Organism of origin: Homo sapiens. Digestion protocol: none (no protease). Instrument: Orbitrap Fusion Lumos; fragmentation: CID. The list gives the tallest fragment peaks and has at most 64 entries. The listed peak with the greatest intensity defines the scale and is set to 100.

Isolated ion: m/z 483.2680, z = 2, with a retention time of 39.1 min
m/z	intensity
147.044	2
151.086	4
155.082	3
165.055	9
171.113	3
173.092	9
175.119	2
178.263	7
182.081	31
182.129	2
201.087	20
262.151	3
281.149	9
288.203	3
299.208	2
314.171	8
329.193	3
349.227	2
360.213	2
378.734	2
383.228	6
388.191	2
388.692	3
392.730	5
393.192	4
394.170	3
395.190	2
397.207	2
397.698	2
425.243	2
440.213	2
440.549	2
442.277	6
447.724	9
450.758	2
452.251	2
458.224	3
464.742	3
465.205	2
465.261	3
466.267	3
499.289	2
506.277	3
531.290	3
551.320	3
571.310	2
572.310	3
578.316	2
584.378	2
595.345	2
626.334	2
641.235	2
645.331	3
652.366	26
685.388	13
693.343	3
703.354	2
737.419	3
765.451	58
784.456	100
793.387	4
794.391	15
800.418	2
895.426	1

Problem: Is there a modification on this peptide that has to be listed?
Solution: The answer is no.

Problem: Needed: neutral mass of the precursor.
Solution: Mass (neutral) 964.521 Da, computed as (m/z − 1.00728) × 2.

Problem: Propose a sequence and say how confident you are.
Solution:
1. AELGKSVVY - near certain

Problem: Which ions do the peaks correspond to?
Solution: 171.113 -> internal LG | 173.092 -> a(2) | 182.081 -> y(1) | 201.087 -> b(2) | 281.149 -> y(2) | 299.208 -> internal LGK | 314.171 -> b(3) | 383.228 -> y(7) 2+ | 392.730 -> b(8) 2+ | 499.289 -> b(5) | 578.316 -> y(5)-NH3 | 595.345 -> y(5) | 652.366 -> y(6) | 685.388 -> b(7) | 765.451 -> y(7) | 784.456 -> b(8)